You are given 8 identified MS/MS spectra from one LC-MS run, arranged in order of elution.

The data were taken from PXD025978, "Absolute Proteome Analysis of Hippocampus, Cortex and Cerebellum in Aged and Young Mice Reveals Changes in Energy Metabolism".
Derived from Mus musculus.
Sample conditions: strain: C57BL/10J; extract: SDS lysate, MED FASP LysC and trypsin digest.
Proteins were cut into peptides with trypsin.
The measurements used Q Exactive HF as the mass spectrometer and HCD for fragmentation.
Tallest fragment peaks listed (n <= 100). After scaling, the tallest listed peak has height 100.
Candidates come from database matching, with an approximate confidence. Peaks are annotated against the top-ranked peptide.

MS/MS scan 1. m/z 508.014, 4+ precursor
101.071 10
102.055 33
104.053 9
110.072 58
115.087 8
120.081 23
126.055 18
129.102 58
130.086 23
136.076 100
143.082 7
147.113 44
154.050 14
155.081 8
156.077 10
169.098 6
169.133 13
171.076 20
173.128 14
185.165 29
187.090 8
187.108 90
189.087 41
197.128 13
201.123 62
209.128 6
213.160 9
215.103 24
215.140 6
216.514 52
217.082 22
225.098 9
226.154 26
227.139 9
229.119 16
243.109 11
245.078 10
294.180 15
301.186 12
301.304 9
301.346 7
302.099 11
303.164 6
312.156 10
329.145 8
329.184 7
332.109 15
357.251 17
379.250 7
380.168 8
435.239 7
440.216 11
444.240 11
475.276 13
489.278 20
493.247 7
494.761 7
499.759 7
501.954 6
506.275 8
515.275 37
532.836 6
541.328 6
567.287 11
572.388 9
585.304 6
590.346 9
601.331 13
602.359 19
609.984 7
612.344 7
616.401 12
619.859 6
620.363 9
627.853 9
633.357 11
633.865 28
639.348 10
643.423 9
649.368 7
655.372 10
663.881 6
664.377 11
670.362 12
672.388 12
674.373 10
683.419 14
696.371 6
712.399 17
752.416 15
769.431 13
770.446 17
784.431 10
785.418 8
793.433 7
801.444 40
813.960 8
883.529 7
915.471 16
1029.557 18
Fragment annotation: {"156.077": "y1 +H", "243.109": "y2 +S", "380.168": "y3 +H", "493.247": "y4 +L", "1029.557": "y10", "515.275": "y10(2+)", "627.853": "y12(2+) +PK", "217.082": "b2 +SE", "332.109": "b3 +D", "225.098": "y2-H2O", "506.275": "y10-H2O(2+)", "189.087": "a2", "102.055": "imm. E", "110.072": "imm. H"}
Peptide call: SEDLSSGVPKPPAASILHSH 90%

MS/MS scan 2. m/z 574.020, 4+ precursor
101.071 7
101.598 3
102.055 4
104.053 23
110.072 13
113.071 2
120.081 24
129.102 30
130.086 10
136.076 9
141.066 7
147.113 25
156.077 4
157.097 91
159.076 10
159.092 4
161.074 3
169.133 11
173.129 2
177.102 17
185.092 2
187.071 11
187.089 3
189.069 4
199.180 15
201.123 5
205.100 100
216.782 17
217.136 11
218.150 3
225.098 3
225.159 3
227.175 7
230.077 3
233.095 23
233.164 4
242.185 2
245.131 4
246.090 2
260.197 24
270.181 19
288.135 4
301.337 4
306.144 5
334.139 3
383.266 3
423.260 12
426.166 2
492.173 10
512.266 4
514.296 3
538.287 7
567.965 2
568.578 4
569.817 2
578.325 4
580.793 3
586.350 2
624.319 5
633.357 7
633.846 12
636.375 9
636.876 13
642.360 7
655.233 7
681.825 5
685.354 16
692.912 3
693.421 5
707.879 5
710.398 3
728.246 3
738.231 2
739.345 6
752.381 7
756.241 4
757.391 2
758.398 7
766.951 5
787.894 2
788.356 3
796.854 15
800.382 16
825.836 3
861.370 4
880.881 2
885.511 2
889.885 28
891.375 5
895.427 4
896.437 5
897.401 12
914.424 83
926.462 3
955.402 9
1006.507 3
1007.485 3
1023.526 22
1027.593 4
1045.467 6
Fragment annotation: {"147.113": "y1 +K", "423.260": "y3 +LY", "710.398": "y5 +MR", "926.462": "y7 +SE", "1023.526": "y8 +P", "512.266": "y8(2+)", "580.793": "y9(2+) +H", "624.319": "y10(2+) +S", "681.825": "y11(2+) +D", "739.345": "y12(2+) +D", "796.854": "y13(2+) +D", "861.370": "y14(2+) +E", "889.885": "y15(2+) +G", "955.402": "y16(2+) +M", "157.097": "b2 +GV", "270.181": "b3 +I", "383.266": "b4 +I", "514.296": "b5 +M", "1045.467": "b10", "130.086": "y1-NH3", "1006.507": "y8-NH3", "788.356": "y13-NH3(2+)", "880.881": "y15-H2O(2+)", "129.102": "a2", "242.185": "a3", "102.055": "imm. E", "104.053": "imm. M", "110.072": "imm. H", "136.076": "imm. Y"}
Peptide call: GVIIMGEDDDSHPSEMRLYK via the M+1 peak 99%

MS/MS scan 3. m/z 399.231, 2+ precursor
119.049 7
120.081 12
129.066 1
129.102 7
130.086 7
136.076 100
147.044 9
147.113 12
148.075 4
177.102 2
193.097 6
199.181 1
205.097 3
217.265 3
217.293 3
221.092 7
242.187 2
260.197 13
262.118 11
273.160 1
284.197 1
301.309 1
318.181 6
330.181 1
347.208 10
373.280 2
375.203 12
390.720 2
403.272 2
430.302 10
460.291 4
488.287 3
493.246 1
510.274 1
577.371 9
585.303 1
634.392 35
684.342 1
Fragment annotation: {"147.113": "y1 +K", "260.197": "y2 +I", "373.280": "y3 +L", "430.302": "y4 +G", "577.371": "y5 +F", "634.392": "y6 +G", "221.092": "b2 +YG", "129.102": "y1-H2O", "130.086": "y1-NH3", "242.187": "y2-H2O", "193.097": "a2", "390.720": "p-NH3(2+)", "177.102": "GF-CO internal", "205.097": "GF internal", "262.118": "GFG internal", "284.197": "GLI internal", "318.181": "FGL internal", "375.203": "GFGL internal", "120.081": "imm. F", "136.076": "imm. Y"}
Peptide call: YGFGLIK 99%

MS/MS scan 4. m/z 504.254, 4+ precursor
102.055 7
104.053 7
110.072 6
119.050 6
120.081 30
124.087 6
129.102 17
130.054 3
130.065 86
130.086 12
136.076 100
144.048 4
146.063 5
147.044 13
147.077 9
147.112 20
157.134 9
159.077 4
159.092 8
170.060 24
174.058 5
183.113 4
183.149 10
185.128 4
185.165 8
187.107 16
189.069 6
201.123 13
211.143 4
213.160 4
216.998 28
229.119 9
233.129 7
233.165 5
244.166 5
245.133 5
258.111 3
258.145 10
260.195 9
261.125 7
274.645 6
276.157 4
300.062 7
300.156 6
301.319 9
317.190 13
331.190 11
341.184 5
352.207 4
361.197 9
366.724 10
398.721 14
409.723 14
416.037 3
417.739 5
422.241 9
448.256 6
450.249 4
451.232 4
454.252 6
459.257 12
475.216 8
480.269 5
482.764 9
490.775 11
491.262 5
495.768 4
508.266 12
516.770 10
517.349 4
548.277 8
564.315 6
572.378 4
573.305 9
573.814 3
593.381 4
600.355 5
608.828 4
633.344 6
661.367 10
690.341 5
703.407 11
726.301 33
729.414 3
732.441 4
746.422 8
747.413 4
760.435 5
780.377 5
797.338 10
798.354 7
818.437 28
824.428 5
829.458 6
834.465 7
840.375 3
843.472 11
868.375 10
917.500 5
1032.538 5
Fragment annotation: {"147.112": "y1 +K", "517.349": "y4 +TLR", "703.407": "y6 +GE", "352.207": "y6(2+)", "818.437": "y7 +D", "409.723": "y7(2+)", "917.500": "y8 +V", "459.257": "y8(2+)", "1032.538": "y9 +D", "516.770": "y9(2+)", "573.305": "y10(2+) +L", "608.828": "y11(2+) +A", "361.197": "b3 +RGF", "508.266": "b4 +F", "726.301": "b6 +CD", "797.338": "b7 +A", "868.375": "b8 +A", "129.102": "y1-H2O", "130.086": "y1-NH3", "450.249": "y8-H2O(2+)", "480.269": "a4", "840.375": "a8", "300.156": "ALD internal", "102.055": "imm. E", "120.081": "imm. F"}
Peptide call: RGFFCDAALDVDGETLRK via the M+1 peak 99%

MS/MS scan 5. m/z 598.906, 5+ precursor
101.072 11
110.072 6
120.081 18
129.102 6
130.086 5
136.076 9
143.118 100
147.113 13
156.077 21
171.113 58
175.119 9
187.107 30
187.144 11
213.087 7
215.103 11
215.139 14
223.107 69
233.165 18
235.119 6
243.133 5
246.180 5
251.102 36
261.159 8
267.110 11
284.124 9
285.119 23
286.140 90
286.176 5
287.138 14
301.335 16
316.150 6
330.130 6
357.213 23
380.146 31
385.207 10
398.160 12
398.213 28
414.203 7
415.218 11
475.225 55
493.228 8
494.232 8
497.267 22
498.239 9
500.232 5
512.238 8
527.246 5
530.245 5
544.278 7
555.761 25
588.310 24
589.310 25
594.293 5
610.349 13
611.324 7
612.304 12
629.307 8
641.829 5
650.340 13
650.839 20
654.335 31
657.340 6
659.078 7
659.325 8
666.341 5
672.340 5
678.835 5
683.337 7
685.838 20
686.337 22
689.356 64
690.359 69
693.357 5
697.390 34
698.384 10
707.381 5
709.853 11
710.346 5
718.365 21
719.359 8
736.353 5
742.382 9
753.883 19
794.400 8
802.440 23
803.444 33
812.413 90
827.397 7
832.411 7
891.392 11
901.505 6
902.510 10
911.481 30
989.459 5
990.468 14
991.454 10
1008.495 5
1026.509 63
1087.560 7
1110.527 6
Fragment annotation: {"147.113": "y1 +K", "246.180": "y2 +V", "666.341": "y5 +YEQ", "654.335": "y11(2+)", "718.365": "y12(2+) +Q", "753.883": "y13(2+) +A", "689.356": "y18(3+)", "832.411": "y22(3+)", "261.159": "b2 +LF", "1087.560": "b9", "544.278": "b9(2+)", "685.838": "b12(2+) +PEG", "742.382": "b13(2+) +L", "129.102": "y1-H2O", "130.086": "y1-NH3", "357.213": "y3-NH3", "475.225": "y8-H2O(2+)", "709.853": "y12-NH3(2+)", "233.165": "a2", "284.124": "PEG internal", "101.072": "imm. Q", "110.072": "imm. H", "120.081": "imm. F", "136.076": "imm. Y", "686.337": "b12(2+)+i"}
Peptide call: LFPHCGRLYPEGLAQLARADDYEQVK via the M+1 peak 90%

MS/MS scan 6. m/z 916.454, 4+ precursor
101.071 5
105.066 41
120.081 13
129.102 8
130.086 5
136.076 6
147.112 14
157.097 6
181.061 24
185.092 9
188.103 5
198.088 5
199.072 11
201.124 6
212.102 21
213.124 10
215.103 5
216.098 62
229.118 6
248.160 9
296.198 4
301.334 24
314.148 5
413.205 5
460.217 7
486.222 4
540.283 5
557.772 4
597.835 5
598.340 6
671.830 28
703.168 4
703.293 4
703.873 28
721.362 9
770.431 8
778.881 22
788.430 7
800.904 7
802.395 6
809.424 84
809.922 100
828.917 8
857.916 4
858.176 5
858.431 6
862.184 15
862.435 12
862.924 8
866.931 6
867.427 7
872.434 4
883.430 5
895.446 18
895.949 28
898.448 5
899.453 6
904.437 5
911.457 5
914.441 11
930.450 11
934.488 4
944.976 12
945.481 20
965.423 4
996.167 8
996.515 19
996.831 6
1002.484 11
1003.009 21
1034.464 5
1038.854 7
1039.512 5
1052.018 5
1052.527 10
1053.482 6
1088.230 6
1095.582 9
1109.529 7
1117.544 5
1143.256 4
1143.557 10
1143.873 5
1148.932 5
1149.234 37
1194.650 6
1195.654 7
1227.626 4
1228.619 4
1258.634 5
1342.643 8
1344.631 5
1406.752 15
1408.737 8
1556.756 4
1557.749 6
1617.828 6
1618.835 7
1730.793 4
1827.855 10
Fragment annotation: {"147.112": "y1 +K", "248.160": "y2 +T", "996.515": "y8", "1095.582": "y9 +V", "1194.650": "y10 +V", "597.835": "y10(2+)", "1406.752": "y12 +PD", "703.873": "y12(2+)", "1617.828": "y14 +PN", "809.424": "y14(2+)", "866.931": "y15(2+) +D", "895.446": "y16(2+) +G", "944.976": "y17(2+) +V", "1002.484": "y18(2+) +D", "1052.018": "y19(2+) +V", "1109.529": "y20(2+) +D", "216.098": "b2 +SQ", "1557.749": "b13", "828.917": "b14(2+) +V", "129.102": "y1-H2O", "130.086": "y1-NH3", "800.904": "y14-NH3(2+)", "857.916": "y15-H2O(2+)", "858.431": "y15-NH3(2+)", "198.088": "b2-H2O", "199.072": "b2-NH3", "188.103": "a2", "911.457": "p-NH3(4+)", "413.205": "PSLD internal", "460.217": "QPSF internal", "802.395": "PSFQWR internal", "101.071": "imm. Q", "120.081": "imm. F", "598.340": "y10(2+)+i", "809.922": "y14(2+)+i", "867.427": "y15(2+)+i", "895.949": "y16(2+)+i", "945.481": "y17(2+)+i", "1052.527": "y19(2+)+i", "1195.654": "y10+i", "1618.835": "y14+i"}
Peptide call: SQPSFQWRQPSLDVDVGDPNPDVVSFRATWTK via the M+3 peak 90%

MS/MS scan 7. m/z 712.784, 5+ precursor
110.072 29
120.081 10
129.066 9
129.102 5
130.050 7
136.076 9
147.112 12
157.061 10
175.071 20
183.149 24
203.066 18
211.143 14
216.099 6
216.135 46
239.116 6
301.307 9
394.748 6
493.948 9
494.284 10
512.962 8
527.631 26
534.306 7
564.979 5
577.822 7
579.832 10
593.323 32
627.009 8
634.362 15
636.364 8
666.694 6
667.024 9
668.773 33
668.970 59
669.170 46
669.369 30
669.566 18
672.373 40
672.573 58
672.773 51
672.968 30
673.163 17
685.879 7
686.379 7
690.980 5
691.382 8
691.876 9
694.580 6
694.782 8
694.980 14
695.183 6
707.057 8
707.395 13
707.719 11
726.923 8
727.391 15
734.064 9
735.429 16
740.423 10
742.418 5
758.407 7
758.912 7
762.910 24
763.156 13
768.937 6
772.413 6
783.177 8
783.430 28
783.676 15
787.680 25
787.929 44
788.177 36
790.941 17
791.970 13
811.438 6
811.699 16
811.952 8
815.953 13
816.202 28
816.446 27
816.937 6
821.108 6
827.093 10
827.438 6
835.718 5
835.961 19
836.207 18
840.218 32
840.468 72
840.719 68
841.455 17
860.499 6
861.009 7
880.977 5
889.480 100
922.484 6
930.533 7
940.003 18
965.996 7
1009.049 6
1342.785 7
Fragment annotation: {"147.112": "y1 +K", "216.135": "y4(2+) +ANV", "930.533": "y8", "534.306": "y9(2+) +H", "577.822": "y10(2+) +S", "634.362": "y11(2+) +L", "691.876": "y12(2+) +D", "727.391": "y13(2+) +A", "762.910": "y14(2+) +A", "889.480": "y17(2+) +PGV", "593.323": "y17(3+)", "940.003": "y18(2+) +T", "627.009": "y18(3+)", "734.064": "y21(3+) +IAH", "772.413": "y22(3+) +D", "672.373": "y31(5+)", "203.066": "b2 +N[Deamidated]S", "841.455": "b15(2+)", "129.102": "y1-H2O", "880.977": "y17-NH3(2+)", "175.071": "a2", "110.072": "imm. H", "136.076": "imm. Y", "672.573": "y31(5+)+i", "672.773": "y31(5+)+2i", "672.968": "y31(5+)+3i"}
Peptide call: N[Deamidated]SPLVSRLTLYDIAHTPGVAADLSHIETRANVK 85%; alternatively other 15%

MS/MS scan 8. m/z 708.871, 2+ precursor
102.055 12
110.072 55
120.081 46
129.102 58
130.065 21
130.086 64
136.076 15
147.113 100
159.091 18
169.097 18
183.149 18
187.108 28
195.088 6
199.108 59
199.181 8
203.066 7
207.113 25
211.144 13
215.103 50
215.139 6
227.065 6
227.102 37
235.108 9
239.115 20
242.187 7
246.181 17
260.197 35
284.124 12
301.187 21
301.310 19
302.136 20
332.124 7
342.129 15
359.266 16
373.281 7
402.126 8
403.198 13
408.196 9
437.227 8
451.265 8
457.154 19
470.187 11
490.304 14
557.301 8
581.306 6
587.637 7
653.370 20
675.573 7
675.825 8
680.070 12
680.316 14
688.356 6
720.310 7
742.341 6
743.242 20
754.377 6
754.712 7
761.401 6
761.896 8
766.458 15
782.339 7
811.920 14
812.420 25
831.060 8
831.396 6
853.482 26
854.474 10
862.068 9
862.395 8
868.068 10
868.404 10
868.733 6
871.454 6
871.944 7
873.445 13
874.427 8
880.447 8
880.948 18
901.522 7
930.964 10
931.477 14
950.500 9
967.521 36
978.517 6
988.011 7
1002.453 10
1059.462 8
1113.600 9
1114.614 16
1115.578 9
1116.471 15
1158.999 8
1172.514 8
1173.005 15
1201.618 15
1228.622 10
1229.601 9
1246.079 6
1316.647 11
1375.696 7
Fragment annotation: {"147.113": "y1 +K", "246.181": "y2 +V", "359.266": "y3 +L", "490.304": "y4 +M", "653.370": "y5 +Y", "766.458": "y6 +L", "853.482": "y7 +S", "967.521": "y8 +N", "1114.614": "y9 +F", "1201.618": "y10 +S", "1316.647": "y11 +D", "215.103": "b2 +VD", "302.136": "b3 +S", "129.102": "y1-H2O", "130.086": "y1-NH3", "950.500": "y8-NH3", "284.124": "b3-H2O", "187.108": "a2", "408.196": "LYM internal", "120.081": "imm. F", "136.076": "imm. Y"}
Peptide call: VDSFNSLYMLVK via the M+1 peak 90%